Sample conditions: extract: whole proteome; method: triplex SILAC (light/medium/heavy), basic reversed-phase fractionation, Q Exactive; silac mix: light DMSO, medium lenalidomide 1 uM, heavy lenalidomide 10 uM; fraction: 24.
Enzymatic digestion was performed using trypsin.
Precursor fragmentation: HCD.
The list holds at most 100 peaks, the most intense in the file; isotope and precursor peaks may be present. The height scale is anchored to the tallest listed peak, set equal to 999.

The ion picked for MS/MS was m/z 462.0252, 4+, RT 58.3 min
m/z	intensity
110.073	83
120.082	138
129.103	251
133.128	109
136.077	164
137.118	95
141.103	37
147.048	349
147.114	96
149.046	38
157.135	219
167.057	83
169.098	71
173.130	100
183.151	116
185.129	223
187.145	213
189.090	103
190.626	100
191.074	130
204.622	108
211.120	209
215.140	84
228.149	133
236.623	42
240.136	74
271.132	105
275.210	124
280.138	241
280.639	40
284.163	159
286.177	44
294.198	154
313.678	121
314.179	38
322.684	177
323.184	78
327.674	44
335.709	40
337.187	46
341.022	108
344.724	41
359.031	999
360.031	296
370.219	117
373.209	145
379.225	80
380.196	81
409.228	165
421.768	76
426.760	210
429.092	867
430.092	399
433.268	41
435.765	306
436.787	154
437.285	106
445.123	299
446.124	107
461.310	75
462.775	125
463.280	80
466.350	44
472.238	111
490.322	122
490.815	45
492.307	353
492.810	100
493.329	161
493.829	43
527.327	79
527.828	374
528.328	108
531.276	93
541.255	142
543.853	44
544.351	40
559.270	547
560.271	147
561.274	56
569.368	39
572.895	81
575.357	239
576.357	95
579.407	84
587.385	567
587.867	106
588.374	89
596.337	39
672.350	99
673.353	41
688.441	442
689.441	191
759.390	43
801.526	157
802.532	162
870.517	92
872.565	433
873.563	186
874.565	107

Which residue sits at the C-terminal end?
Lysine, symbol K.

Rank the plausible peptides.
ARPM[Oxidation]SLSTIAILNSVKK (confidence 99%)

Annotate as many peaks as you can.
- y1-H2O, 129.103
- y1, 147.114
- b2-NH3, 211.120
- b2, 228.149
- b4^2, 236.623
- b5-H2O^2, 271.132
- y2, 275.210
- b5^2, 280.138
- b5^2 M+1, 280.639
- int TIA, 286.177
- b6-H2O^2, 327.674
- y6^2, 344.724
- int STIA, 373.209
- b7^2, 380.196
- y8^2, 436.787
- y8^2 M+1, 437.285
- b4, 472.238
- y9^2, 493.329
- y9^2 M+1, 493.829
- a5, 531.276
- b5-H2O, 541.255
- y10^2, 543.853
- y10^2 M+1, 544.351
- b5, 559.270
- b5 M+1, 560.271
- b5 M+2, 561.274
- y5, 575.357
- y5 M+1, 576.357
- b6, 672.350
- b6 M+1, 673.353
- y6, 688.441
- y6 M+1, 689.441
- b7, 759.390
- y7, 801.526
- y7 M+1, 802.532
- y8, 872.565
- y8 M+1, 873.563
- y8 M+2, 874.565

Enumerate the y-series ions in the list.
y1, y2, y5, y6, y7, y8, y9 and y10.